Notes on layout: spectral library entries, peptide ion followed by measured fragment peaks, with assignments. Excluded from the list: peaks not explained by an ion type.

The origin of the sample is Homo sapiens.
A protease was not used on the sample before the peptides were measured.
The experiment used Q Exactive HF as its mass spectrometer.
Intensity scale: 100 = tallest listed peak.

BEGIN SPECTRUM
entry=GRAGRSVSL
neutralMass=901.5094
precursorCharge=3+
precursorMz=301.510
# mass/charge	Intensity	assignment
72.082	11	Imm-V
86.097	100	Imm-L/I
132.102	26	y1
249.648	5	b5(2+)
342.699	8	b7(2+)
585.322	13	b6
743.426	62	a8
753.411	22	b8-H2O
771.422	34	b8
END SPECTRUM
Confidence: 98%

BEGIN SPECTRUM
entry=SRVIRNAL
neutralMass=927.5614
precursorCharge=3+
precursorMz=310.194
# mass/charge	Intensity	assignment
72.081	5	Imm-V
86.097	100	Imm-L/I
132.102	20	y1
227.114	7	b2-NH3
244.141	6	b2
306.701	4	b5(2+)
343.208	6	b3
399.239	7	b7(2+)
473.283	6	y4
726.435	38	b6
END SPECTRUM
Confidence: 99%

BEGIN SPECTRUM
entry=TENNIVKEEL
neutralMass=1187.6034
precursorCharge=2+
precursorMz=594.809
# mass/charge	Intensity	assignment
84.045	21	Imm-E-H2O
84.081	22	Imm-K-NH3
86.097	62	Imm-L/I
87.056	11	Imm-N
102.056	26	Imm-E
132.102	54	y1
203.103	100	a2
228.171	19	int. VK
229.094	31	int. NN
231.098	71	b2
243.134	30	y2-H2O
342.178	29	int. NNI
387.188	9	int. KEE
441.247	11	int. NNIV
442.156	14	b4-NH3
459.185	19	b4
518.283	68	y4
555.241	19	b5-NH3
572.267	28	b5
599.338	12	y5-H2O
617.352	81	y5
730.436	23	y6
844.477	20	y7
928.470	13	b8
941.498	11	y8-NH3
958.522	37	y8
END SPECTRUM
Confidence: 99%

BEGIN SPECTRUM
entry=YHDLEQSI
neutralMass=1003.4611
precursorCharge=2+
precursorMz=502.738
# mass/charge	Intensity	assignment
84.045	22	Imm-E-H2O
86.097	100	Imm-L/I
101.071	11	Imm-Q
102.055	9	Imm-E
110.072	16	Imm-H
132.102	44	y1
136.076	12	Imm-Y
201.124	9	y2-H2O
219.134	35	y2
301.130	27	b2
416.156	24	b3
529.241	22	b4
658.282	23	b5
END SPECTRUM
Confidence: 99%